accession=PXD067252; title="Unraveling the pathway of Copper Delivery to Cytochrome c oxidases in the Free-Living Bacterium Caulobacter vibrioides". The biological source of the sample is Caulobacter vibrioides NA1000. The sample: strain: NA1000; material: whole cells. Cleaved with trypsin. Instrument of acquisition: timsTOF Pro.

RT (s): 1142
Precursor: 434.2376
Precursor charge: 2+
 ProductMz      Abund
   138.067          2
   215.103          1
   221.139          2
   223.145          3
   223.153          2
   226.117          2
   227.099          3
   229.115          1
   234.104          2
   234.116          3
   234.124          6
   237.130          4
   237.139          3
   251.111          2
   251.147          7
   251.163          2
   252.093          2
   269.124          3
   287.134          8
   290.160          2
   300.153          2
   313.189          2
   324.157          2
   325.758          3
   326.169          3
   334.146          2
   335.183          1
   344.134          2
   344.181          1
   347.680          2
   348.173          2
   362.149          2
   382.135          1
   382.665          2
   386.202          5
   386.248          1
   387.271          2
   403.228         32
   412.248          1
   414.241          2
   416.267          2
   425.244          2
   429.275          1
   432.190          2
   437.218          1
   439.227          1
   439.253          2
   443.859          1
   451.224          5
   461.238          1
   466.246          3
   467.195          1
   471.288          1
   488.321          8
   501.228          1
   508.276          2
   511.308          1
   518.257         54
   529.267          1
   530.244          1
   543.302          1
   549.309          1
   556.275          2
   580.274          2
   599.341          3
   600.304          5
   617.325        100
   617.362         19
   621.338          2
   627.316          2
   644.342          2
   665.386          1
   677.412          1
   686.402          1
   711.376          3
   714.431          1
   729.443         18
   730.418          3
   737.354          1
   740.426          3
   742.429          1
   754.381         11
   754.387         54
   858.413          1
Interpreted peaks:
403.228,y3 +VER
518.257,y4 +D
617.325,y5 +V
754.387,y6 +H
251.147,b2 +IH
287.134,y2-17
386.202,y3-17
501.228,y4-17
600.304,y5-17
737.354,y6-17
223.153,a2
215.103,int(VD)
Candidate: IHVDVER (prob. 95%)
Chemical formula: C37H62N12O12 | Monoisotopic mass: 866.4610 Da | Error: -0.4 ppm | Share of listed intensity explained: 58% | Bond coverage: 4 of 6 | Protein: Nodulation protein N (CCNA_00991, A0A0H3C8C7) | Location: 43-49 | Protein's organism: Caulobacter vibrioides | Neutral mass: 866.461 Da | Specificity: one end was not made by the enzyme | Residues the ladder does not order: V5-R7